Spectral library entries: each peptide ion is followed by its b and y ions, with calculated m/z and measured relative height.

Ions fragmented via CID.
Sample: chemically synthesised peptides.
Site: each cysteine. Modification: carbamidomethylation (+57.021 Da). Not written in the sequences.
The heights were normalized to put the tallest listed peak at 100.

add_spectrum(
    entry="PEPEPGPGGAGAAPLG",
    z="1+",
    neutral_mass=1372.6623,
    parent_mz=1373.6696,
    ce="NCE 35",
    mz=[761.3464,767.4046,818.3679,824.4261,889.4050,921.4789,946.4265,1017.4636,1088.5007,1147.5742,1185.5535,1276.6168,1298.6376],
    height=[1,9,3,1,10,100,3,21,78,98,2,2,21],
    ion=["b8","y10","b9","y11","b10","y12","b11","b12","b13","y14","b14","y15","b15"]
)

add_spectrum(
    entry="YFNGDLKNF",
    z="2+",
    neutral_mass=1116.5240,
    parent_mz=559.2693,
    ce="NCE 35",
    mz=[166.0863,261.1577,280.1292,311.1390,347.1819,404.2034,408.2242,419.7083,425.1819,476.7298,482.2034,521.3082,597.2303,636.3351,693.3566,710.3144,807.3995,838.4094,952.4523,954.4680],
    height=[8,2,12,33,1,5,16,7,9,61,4,20,13,7,35,10,100,23,22,8],
    ion=["y1","y4^2","y2","b2","y6^2","y7^2","y3","b7^2","b3","b8^2","b4","y4","b5","y5","y6","b6","y7","b7","b8","y8"]
)

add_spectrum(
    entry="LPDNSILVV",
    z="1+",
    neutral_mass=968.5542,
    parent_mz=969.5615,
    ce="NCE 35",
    mz=[326.1711,440.2140,527.2460,640.3301,753.4141,852.4825,856.4775],
    height=[2,8,23,47,36,100,4],
    ion=["b3","b4","b5","b6","b7","b8","y8"]
)

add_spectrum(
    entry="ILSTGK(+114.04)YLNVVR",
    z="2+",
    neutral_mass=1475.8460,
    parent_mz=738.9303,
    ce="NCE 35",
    mz=[227.1754,274.1874,314.2074,373.2558,382.2267,415.2551,472.2766,487.2987,503.2956,531.8063,582.3302,600.3828,602.3402,625.8462,651.8745,682.3882,714.4145,763.4461,877.4778,990.5618,1005.5840,1062.6055,1104.6047,1163.6531,1203.6732,1250.6852,1302.7416,1363.7692],
    height=[3,10,3,11,1,3,2,39,5,15,22,21,2,100,1,33,19,42,12,19,12,24,6,10,9,19,12,1],
    ion=["b2","y2","b3","y3","y6^2","b4","b5","y4","y7^2","y8^2","y9^2","y5","b10^2","y10^2","b11^2","y11^2","b6","y6","b7","b8","y7","y8","b9","y9","b10","y10","b11","y11"]
)

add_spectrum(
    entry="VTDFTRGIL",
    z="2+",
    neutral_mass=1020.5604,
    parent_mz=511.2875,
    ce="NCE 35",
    mz=[201.1234,316.1503,411.2294,445.7402,458.3085,461.7533,463.2187,559.3562,706.4246,720.3675,777.3890,821.4516,890.4730,922.4993],
    height=[18,4,7,100,11,11,14,29,18,7,11,71,54,21],
    ion=["b2","b3","y7^2","b8^2","y4","y8^2","b4","y5","y6","b6","b7","y7","b8","y8"]
)